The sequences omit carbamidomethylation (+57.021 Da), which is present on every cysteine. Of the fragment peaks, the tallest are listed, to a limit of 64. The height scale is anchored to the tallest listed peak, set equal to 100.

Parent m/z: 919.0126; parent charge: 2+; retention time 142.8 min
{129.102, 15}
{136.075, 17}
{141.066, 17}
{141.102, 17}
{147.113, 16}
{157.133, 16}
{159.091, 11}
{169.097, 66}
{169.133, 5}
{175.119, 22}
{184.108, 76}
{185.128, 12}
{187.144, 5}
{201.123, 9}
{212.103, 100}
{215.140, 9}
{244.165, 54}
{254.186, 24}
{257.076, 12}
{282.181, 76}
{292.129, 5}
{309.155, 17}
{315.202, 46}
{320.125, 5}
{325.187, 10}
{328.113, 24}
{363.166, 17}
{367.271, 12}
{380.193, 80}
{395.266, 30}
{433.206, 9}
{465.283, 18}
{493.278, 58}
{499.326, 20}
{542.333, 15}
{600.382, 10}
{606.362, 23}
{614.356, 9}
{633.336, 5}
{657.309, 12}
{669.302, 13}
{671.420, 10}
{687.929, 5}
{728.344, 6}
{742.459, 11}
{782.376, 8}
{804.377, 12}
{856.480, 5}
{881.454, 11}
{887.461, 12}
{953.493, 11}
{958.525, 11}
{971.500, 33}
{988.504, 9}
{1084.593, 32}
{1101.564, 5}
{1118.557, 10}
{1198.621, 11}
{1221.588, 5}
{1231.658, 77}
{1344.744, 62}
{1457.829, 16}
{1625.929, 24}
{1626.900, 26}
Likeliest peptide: (+26)-NAPAIIFIDELDAIAPK
P(correct): 90%
PTMs: an acetaldehyde adduct on the N-terminus
Monoisotopic mass: 1836.0033 Da
Intensity explained: 75%
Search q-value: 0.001
From protein: Transitional endoplasmic reticulum ATPase (VCP, P55072)
Protein positions: 296-312
Taxon: Homo sapiens
Residues whose order the peaks leave open: E10-L11, A13-I14
Peak annotations:
y1 147.113
y2 244.165
y3 315.202
y5 499.326
y6 614.356
y8 856.480
y9 971.500
y10 1084.593
y11 1231.658
y12 1344.744
y13 1457.829
y15 1625.929
b1 141.066
b2 212.103
b3 309.155
b4 380.193
b5 493.278
b6 606.362
y1-H2O 129.102
y9-H2O 953.493
b3-NH3 292.129
b4-NH3 363.166
a2 184.108
a5 465.283
int AP-CO 141.102
int AI-CO 157.133
int AP 169.097
int AI 185.128
int PAI 282.181
int PAII 395.266
int PAIIF 542.333

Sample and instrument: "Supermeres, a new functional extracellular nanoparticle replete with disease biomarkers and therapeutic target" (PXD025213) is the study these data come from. organism=Homo sapiens. Enzyme used for proteolysis: trypsin. Instrument = Q Exactive Plus; fragmentation = HCD.